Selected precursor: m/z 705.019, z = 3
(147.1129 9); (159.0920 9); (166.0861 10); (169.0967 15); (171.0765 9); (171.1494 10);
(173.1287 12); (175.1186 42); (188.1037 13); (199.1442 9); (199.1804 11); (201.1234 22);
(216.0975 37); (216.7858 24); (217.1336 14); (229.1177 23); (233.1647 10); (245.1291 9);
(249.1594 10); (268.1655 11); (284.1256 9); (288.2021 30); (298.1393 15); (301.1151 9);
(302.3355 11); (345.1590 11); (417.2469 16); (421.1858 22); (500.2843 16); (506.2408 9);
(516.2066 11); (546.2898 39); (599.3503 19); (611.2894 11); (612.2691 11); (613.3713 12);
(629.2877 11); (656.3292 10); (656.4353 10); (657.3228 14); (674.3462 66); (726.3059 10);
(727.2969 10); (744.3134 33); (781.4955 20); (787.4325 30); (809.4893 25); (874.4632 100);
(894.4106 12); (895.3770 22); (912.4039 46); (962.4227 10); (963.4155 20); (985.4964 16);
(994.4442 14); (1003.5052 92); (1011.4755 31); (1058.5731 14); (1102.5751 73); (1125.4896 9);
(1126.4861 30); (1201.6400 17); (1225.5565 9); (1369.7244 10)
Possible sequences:
  NTANDIDPAVVESLQEELR [99%]
From protein: Axoneme-associated protein GASP-180 (QR46_0643, A0A132NZ22)
Protein's organism: Giardia duodenalis
Order not fixed by the main ion series: N1-T2, A3-D5, P8-A9
Interpreted peaks: 169.0967 = int(PA), 171.1494 = int(VV-CO), 173.1287 = int(SL-CO), 175.1186 = y1, 188.1037 = a2, 199.1442 = int(VV), 201.1234 = int(SL), 216.0975 = b2, 229.1177 = int(DI), 268.1655 = int(PAV), 284.1256 = int(DPA), 288.2021 = y2, 301.1151 = int(AND), 417.2469 = y3, 516.2066 = b5, 546.2898 = y4, 612.2691 = b6-NH3, 629.2877 = b6, 656.3292 = y5-H2O, 657.3228 = y5-NH3, 674.3462 = y5, 726.3059 = b7-H2O, 727.2969 = b7-NH3, 744.3134 = b7, 787.4325 = y6, 874.4632 = y7, 895.3770 = b9-NH3, 912.4039 = b9, 985.4964 = y8-H2O, 994.4442 = b10-NH3, 1003.5052 = y8, 1011.4755 = b10, 1102.5751 = y9, 1201.6400 = y10, 1369.7244 = y12
Probable co-eluting peptide: RIIDTPIPFSDEAPSVLIK/3 at m/z 704.40, with 147.1129 = y1, 599.3503 = b5, 656.4353 = y6, 809.4893 = b7, 1058.5731 = y10

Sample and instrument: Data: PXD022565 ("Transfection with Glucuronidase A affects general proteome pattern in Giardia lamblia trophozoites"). The sample was obtained from Giardia duodenalis assemblage B. Sample conditions: strain: WBC6; material: trophozoites; genotype: wild type (untransfected); medium: modified TYI-S-33. The digest was prepared with trypsin. Note that the data were acquired on Q Exactive HF with HCD fragmentation.